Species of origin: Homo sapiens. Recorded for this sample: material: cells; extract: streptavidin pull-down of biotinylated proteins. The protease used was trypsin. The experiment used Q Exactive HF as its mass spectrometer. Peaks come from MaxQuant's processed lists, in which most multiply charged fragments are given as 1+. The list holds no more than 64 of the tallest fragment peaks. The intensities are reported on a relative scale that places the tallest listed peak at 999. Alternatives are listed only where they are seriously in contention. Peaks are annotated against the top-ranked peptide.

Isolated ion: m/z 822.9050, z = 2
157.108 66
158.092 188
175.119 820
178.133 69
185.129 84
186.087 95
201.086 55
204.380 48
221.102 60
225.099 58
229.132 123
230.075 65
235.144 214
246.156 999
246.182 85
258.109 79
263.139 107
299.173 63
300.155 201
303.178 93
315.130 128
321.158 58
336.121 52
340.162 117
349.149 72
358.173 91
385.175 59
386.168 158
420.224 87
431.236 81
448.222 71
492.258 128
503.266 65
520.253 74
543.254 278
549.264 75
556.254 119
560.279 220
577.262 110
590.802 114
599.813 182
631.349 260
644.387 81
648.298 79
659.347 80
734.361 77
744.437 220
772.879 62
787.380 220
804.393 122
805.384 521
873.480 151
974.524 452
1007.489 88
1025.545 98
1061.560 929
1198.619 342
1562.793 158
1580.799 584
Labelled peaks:
175.119  y(1) +R
303.178  y(2) +Q
431.236  y(3) +Q
631.349  y(5) +SL
744.437  y(6) +I
873.480  y(7) +E
974.524  y(8) +T
1061.560  y(9) +S
1198.619  y(10) +H
599.813  y(10)^2
185.129  b(2) +LA
300.155  b(3) +D
157.108  y(1)-18
158.092  y(1)-17
590.802  y(10)-18^2
520.253  b(5)-64
Best hit: LADM(ox)HSTEISLQQR
Certainty: 99%
Also possible: nothing close
Modified residues: oxidation on M4
Theoretical neutral mass: 1643.7937 Da
Intensity explained: 41%
Organism: Homo sapiens
Measured neutral mass: 1643.795 Da
Order taken from the database: L1-A2, S10-L11